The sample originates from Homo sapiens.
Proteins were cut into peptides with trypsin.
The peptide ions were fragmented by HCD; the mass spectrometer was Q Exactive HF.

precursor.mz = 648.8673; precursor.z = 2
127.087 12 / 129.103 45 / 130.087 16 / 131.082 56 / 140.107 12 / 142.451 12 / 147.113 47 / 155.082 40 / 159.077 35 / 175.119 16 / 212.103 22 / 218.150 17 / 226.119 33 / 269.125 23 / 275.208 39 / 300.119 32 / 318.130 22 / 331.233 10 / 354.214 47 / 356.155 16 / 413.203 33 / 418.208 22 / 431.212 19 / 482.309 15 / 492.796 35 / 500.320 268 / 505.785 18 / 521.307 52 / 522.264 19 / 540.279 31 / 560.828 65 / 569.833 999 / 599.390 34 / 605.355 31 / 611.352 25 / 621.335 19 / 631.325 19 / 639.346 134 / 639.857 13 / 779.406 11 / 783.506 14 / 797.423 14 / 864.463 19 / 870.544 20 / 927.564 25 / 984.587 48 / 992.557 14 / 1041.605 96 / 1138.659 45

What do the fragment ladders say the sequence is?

Taking the precursor at m/z 648.8673 with its charge of 2+, we get a neutral mass of 1295.720 Da.

y ladder, starting at 19.018 for water plus a proton, read from the C-terminus:
y1 147.113: +128.095 = K
y2 275.208: +128.095 = K
y4 500.320: +225.112 = a gap that fits P + Q (order open)
y5 599.390: +99.070 = V
y? 783.506: +184.116 = a gap that fits A + L/I (order open)
y? 870.544: +87.038 = S
y? 927.564: +57.020 = G
y? 984.587: +57.023 = G
y? 1041.605: +57.018 = G
y? 1138.659: +97.054 = P
From: last y ion; to: whole peptide (MH+); difference: 158.07 = a gap that fits A + S, or G + T (order open)

Here is the b series, read from the N-terminus and starting from a proton (1.007):
b2 159.077: +158.070 = a gap that fits A + S, or G + T (order open)
b? 797.423: +638.346 = a stretch that the mass alone does not identify

So far the sequence reads <158.070>PGGGS<184.116>V<225.112>KK, with masses in place of the unread parts.

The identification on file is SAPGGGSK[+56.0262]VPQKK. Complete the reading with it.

SA weighs 158.069, for the gap of 158.070.
K[+56.0262] weighs 184.121, for the gap of 184.116.
PQ weighs 225.111, for the gap of 225.112.
The peptide's calculated mass is 1295.720 Da.

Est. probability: 90%
Matched peaks:
y(1)	147.113
y(2)	275.208
y(4)	500.320
y(5)	599.390
y(6)	783.506
y(7)	870.544
y(8)	927.564
y(9)	984.587
y(9)^2	492.796
y(10)	1041.605
y(10)^2	521.307
y(11)	1138.659
y(11)^2	569.833
y(12)^2	605.355
b(2)	159.077
b(9)	797.423
y(1)-H2O	129.103
y(1)-NH3	130.087
y(4)-H2O	482.309
y(11)-H2O^2	560.828
b(9)-H2O	779.406
a(2)	131.082
internal PG-CO	127.087
internal PG	155.082
internal PGG	212.103
internal PQ	226.119
internal PGGG	269.125
internal PQK	354.214
internal PGGGS	356.155
internal PGGGSK[+56.0262]	540.279